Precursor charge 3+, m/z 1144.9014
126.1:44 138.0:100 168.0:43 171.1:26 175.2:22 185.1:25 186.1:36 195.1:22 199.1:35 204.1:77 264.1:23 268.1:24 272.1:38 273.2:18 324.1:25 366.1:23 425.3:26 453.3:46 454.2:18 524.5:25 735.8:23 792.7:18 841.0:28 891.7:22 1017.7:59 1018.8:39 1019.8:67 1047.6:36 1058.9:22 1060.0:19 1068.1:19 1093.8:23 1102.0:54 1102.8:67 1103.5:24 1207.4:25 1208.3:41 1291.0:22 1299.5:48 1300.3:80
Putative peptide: unidentified

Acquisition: Taxon: Mus musculus. Spectrometer: Orbitrap Fusion Lumos. Fragment masses are of low resolution, good to about 0.5 m/z.